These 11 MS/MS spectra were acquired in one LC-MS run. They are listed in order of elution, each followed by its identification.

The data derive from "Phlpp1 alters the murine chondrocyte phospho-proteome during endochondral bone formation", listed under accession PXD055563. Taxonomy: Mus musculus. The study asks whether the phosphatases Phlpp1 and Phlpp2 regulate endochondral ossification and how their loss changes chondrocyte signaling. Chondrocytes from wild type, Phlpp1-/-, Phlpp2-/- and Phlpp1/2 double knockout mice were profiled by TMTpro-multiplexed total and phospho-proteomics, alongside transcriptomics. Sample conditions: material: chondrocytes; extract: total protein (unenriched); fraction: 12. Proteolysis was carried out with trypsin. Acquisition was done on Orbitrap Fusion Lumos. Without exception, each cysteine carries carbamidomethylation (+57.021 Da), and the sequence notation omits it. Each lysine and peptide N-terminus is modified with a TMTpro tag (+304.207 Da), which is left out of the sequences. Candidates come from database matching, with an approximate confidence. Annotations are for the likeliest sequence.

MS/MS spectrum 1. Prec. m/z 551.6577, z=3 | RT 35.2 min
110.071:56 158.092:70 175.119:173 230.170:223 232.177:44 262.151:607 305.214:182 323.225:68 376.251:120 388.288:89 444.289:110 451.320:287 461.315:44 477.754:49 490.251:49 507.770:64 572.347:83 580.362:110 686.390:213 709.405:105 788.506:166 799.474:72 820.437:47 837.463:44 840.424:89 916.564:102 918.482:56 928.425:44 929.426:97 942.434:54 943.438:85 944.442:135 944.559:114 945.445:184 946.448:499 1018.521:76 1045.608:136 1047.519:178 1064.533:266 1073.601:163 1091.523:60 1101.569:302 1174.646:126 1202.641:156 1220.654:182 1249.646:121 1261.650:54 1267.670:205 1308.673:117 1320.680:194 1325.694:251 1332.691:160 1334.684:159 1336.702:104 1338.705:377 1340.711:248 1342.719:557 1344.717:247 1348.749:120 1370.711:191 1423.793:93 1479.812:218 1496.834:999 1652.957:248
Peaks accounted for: 451.320 y1 +K | 580.362 y2 +E | 709.405 y3 +E | 837.463 y4 +Q | 461.315 b1 +R | 944.559 b5 | 1073.601 b6 +E | 1202.641 b7 +E | 820.437 y4-NH3 | 1174.646 y7-H2O | 572.347 b2-NH3 | 686.390 b3-NH3 | 799.474 b4-NH3 | 916.564 a5 | 1045.608 a6 | 1652.957 precursor | 305.214 tag ion
Proposed peptide: RQNLQEEK (90%)

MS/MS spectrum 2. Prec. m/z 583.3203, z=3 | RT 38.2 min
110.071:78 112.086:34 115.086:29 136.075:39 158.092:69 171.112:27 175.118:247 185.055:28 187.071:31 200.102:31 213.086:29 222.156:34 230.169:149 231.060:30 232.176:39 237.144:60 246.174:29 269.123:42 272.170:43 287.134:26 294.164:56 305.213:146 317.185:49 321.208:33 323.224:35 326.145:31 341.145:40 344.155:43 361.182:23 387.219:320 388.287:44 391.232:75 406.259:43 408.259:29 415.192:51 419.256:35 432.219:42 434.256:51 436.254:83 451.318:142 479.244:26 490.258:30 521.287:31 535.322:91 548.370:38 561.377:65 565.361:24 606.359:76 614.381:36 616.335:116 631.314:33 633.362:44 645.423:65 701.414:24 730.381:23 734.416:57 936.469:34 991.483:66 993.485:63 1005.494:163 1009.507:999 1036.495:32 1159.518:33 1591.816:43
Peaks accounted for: 451.318 y1 +K | 614.381 y2 +Y | 701.414 y3 +S | 633.362 b3 +GRD | 317.185 b3(2+) | 616.335 b3-NH3 | 112.086 R-NH3 immonium | 136.075 Y immonium | 305.213 tag ion
Proposed peptide: GRDPTSESYK (90%)

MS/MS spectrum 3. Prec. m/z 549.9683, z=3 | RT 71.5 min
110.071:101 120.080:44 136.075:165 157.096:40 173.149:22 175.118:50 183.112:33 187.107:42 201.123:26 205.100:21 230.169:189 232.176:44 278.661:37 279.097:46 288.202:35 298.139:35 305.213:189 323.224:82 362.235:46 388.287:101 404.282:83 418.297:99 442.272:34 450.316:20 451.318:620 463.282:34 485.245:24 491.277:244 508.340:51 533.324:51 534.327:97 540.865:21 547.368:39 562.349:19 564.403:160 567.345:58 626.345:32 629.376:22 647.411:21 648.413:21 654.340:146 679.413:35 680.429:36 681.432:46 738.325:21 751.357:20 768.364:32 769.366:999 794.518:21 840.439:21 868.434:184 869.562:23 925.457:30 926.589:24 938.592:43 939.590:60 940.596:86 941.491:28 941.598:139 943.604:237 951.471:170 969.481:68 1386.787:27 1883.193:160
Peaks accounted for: 451.318 y1 +K | 679.413 y3 +MP | 362.235 b1 +G | 491.277 b2 +E | 654.340 b3 +Y | 769.366 b4 +D | 868.434 b5 +V | 969.481 b6 +T | 751.357 b4-H2O | 951.471 b6-H2O | 463.282 a2 | 626.345 a3 | 840.439 a5 | 941.491 a6 | 183.112 internal VT-H2O | 201.123 internal VT | 279.097 internal YD | 136.075 Y immonium | 305.213 tag ion
Proposed peptide: GEYDVTMPK (99%)

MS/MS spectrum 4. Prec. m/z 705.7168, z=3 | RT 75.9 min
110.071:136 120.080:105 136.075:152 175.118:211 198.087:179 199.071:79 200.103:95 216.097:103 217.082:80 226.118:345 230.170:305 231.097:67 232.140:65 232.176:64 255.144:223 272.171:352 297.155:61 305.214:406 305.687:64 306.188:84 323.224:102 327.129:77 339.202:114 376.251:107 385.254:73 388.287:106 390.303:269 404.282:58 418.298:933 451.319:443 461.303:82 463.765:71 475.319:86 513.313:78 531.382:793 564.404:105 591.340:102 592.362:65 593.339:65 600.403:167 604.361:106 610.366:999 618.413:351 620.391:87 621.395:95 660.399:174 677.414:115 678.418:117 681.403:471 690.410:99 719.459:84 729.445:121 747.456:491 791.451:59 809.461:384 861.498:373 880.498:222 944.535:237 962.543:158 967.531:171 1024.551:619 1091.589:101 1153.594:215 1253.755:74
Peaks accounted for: 175.118 y1 +R | 272.171 y2 +P | 385.254 y3 +L | 513.313 y4 +Q | 610.366 y5 +P | 305.687 y5(2+) | 681.403 y6 +A | 809.461 y7 +Q | 880.498 y8 +A | 967.531 y9 +S | 1024.551 y10 +G | 1153.594 y11 +E | 418.298 b1 +L | 531.382 b2 +I | 618.413 b3 +S | 747.456 b4 +E | 861.498 b5 +N | 962.543 b6 +T | 1091.589 b7 +E | 255.144 y2-NH3 | 593.339 y5-NH3 | 600.403 b3-H2O | 729.445 b4-H2O | 944.535 b6-H2O | 390.303 a1 | 719.459 a4 | 198.087 internal NT-H2O | 199.071 internal SE-H2O | 200.103 internal AQ | 216.097 internal NT | 217.082 internal SE | 226.118 internal PQ | 231.097 internal TE | 297.155 internal QAP | 339.202 internal PQL | 305.214 tag ion
Proposed peptide: LISENTEGSAQAPQLPR (99%)

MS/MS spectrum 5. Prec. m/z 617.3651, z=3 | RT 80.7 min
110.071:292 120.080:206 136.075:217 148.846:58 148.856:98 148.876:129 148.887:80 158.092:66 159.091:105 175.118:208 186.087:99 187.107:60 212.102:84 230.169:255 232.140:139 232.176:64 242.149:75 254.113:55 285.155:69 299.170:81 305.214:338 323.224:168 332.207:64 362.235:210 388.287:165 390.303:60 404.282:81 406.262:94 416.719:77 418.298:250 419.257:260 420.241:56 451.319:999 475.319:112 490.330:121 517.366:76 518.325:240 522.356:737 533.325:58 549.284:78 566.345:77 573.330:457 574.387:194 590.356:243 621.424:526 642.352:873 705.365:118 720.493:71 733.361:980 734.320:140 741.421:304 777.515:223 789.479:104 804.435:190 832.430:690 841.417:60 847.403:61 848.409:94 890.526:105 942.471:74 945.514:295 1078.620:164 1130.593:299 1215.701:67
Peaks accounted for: 451.319 y1 +K | 522.356 y2 +A | 621.424 y3 +V | 720.493 y4 +V | 777.515 y5 +G | 362.235 b1 +G | 573.330 b3 +PN | 733.361 b4 +C | 832.430 b5 +V | 945.514 b6 +I | 1130.593 b8 +QG | 705.365 a4 | 804.435 a5 | 158.092 internal QG-CO | 186.087 internal QG | 212.102 internal PN | 242.149 internal IQ | 285.155 internal QGV | 299.170 internal IQG | 305.214 tag ion
Proposed peptide: GPNCVIQGVVAK (99%)
Apparently also in the isolation window: LGVTNTIISHYDGR (3+), giving 175.118 y1 | 232.140 y2 | 475.319 b2 | 574.387 b3 | 734.320 y6 | 789.479 b5 | 847.403 y7 | 890.526 b6

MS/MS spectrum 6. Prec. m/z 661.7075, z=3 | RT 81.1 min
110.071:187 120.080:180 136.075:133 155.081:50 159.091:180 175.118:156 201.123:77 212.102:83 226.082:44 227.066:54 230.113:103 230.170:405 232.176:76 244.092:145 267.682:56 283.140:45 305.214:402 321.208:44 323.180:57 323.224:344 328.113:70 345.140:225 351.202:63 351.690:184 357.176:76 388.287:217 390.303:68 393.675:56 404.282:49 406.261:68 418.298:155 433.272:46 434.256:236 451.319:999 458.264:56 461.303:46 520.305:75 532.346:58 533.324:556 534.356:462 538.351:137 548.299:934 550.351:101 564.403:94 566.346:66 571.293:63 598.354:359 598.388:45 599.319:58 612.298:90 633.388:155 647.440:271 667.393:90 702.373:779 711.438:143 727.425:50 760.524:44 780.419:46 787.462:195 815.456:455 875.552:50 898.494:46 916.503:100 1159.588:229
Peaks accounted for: 451.319 y1 +K | 598.354 y2 +M[Oxidation] | 711.438 y3 +I | 434.256 b1 +E | 548.299 b2 +N | 702.373 b4 +PG | 815.456 b5 +L | 916.503 b6 +T | 1159.588 b8 +QD | 534.356 y2-CH4SO | 647.440 y3-CH4SO | 760.524 y4-CH4SO | 875.552 y5-CH4SO | 898.494 b6-H2O | 406.261 a1 | 520.305 a2 | 787.462 a5 | 345.140 internal TQD | 357.176 internal QDI | 612.298 internal PGLTQD | 305.214 tag ion
Proposed peptide: ENPGLTQDIIM[Oxidation]K (99%)

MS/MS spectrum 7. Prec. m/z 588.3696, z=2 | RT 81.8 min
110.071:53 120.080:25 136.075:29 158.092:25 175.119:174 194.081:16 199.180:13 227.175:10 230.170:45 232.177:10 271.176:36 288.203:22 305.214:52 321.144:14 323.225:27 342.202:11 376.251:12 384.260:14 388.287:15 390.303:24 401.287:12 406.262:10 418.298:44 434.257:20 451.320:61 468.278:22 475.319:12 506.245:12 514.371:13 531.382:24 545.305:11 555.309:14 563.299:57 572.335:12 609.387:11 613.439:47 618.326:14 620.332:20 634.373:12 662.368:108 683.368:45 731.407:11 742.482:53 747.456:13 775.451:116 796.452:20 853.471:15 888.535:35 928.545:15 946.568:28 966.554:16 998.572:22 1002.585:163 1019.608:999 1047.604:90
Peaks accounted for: 175.119 y1 +R | 288.203 y2 +L | 401.287 y3 +I | 514.371 y4 +L | 613.439 y5 +V | 742.482 y6 +E | 434.257 b1 +E | 563.299 b2 +E | 662.368 b3 +V | 775.451 b4 +L | 888.535 b5 +I | 158.092 y1-NH3 | 271.176 y2-NH3 | 384.260 y3-NH3 | 406.262 a1 | 634.373 a3 | 747.456 a4 | 342.202 internal EVL | 305.214 tag ion
Proposed peptide: EEVLILR (99%)

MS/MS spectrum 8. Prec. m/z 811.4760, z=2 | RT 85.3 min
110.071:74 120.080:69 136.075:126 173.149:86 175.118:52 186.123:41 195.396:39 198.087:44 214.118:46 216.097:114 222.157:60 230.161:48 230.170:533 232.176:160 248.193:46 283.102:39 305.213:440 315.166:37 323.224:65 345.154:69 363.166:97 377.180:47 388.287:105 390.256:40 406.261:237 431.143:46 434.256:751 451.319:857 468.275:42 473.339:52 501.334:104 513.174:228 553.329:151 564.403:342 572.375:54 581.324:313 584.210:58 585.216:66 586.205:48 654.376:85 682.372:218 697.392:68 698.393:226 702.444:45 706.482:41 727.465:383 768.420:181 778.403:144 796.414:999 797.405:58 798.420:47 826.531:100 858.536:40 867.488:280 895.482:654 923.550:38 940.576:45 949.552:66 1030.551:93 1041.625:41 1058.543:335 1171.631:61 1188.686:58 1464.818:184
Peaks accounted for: 451.319 y1 +K | 564.403 y2 +I | 727.465 y3 +Y | 826.531 y4 +V | 940.576 y5 +N | 1041.625 y6 +T | 1188.686 y7 +F | 434.256 b1 +E | 581.324 b2 +F | 682.372 b3 +T | 796.414 b4 +N | 895.482 b5 +V | 1058.543 b6 +Y | 1171.631 b7 +I | 923.550 y5-NH3 | 778.403 b4-H2O | 406.261 a1 | 553.329 a2 | 654.376 a3 | 768.420 a4 | 867.488 a5 | 1030.551 a6 | 186.123 internal NV-CO | 198.087 internal TN-H2O | 214.118 internal NV | 216.097 internal TN | 315.166 internal TNV | 345.154 internal FTN-H2O | 363.166 internal FTN | 377.180 internal NVY | 120.080 F immonium | 136.075 Y immonium | 305.213 tag ion
Proposed peptide: EFTNVYIK (99%)

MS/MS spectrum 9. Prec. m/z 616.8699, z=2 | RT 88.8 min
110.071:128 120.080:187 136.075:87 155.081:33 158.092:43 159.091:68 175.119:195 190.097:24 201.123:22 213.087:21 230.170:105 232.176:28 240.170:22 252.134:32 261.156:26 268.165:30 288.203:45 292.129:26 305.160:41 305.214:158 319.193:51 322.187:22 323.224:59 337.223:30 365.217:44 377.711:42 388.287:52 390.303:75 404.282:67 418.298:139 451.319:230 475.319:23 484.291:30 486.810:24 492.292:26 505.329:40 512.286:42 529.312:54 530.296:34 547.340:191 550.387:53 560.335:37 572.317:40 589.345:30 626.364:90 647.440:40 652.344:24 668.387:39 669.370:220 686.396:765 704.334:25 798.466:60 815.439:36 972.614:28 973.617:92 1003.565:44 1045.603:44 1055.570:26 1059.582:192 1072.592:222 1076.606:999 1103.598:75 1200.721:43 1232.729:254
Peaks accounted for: 175.119 y1 +R | 322.187 y2 +F | 492.292 y4 +GL | 589.345 y5 +P | 686.396 y6 +P | 815.439 y7 +E | 418.298 b1 +I | 547.340 b2 +E | 798.466 b5 +PPG | 158.092 y1-NH3 | 305.160 y2-NH3 | 572.317 y5-NH3 | 669.370 y6-NH3 | 390.303 a1 | 1232.729 precursor | 252.134 internal PPG | 268.165 internal PGL | 365.217 internal PPGL | 512.286 internal PPGLF | 120.080 F immonium | 305.214 tag ion
Proposed peptide: IEPPGLFR (99%)

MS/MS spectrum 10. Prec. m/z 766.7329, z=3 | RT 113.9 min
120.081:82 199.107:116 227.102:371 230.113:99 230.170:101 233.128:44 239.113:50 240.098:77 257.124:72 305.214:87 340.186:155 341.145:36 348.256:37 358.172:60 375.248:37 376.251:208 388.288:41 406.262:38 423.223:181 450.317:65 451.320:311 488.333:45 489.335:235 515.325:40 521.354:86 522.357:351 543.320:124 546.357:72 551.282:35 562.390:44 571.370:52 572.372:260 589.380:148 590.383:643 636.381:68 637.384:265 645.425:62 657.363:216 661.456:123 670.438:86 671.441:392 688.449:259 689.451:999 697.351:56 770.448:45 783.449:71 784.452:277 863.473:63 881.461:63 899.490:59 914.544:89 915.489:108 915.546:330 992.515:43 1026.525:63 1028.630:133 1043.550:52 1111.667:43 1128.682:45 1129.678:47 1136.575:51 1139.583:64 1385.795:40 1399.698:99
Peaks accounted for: 863.473 y7 | 992.515 y8 +E | 1139.583 y9 +F | 1399.698 y11 +PY | 406.262 b1 +T | 543.320 b2 +H | 657.363 b3 +N | 770.448 b4 +L | 899.490 b5 +E | 515.325 a2 | 120.081 F immonium | 305.214 tag ion
Proposed peptide: THNLEPYFESFINNLR (90%)
Apparently also in the isolation window: ALTVPELTQQMFDAK (3+), giving 451.320 y1 | 489.335 b2 | 522.357 y2 | 590.383 b3 | 637.384 y3 | 689.451 b4 | 784.452 y4 | 915.489 y5 | 915.546 b6 | 1028.630 b7 | 1043.550 y6 | 1129.678 b8 | 1385.795 b10

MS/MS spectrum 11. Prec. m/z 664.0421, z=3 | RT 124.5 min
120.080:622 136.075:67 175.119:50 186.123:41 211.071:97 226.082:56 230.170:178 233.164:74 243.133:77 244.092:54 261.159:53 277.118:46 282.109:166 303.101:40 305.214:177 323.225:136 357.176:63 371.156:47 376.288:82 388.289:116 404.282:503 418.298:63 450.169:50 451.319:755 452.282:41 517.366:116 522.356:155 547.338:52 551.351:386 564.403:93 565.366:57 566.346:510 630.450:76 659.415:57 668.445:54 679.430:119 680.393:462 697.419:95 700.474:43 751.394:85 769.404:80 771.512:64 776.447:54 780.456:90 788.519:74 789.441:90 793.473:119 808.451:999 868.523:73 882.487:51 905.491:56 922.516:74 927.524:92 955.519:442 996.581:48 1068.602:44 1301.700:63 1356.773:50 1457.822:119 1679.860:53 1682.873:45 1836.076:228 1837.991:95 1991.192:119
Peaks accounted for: 451.319 y1 +K | 566.346 y2 +D | 679.430 y3 +L | 793.473 y4 +N | 922.516 y5 +E | 404.282 b1 +V | 551.351 b2 +F | 680.393 b3 +E | 808.451 b4 +Q | 955.519 b5 +F | 1068.602 b6 +L | 776.447 y4-NH3 | 905.491 y5-NH3 | 376.288 a1 | 780.456 a4 | 927.524 a5 | 226.082 internal EN-H2O | 233.164 internal FL-CO | 243.133 internal LE | 244.092 internal EN | 261.159 internal FL | 277.118 internal FE | 357.176 internal LEN | 120.080 F immonium | 305.214 tag ion
Proposed peptide: VFEQFLENLDK (99%)
Apparently also in the isolation window: DVYSILQAEGILLPR (3+), giving 175.119 y1 | 668.445 y6 | 769.404 b4 | 868.523 y8 | 882.487 b5 | 996.581 y9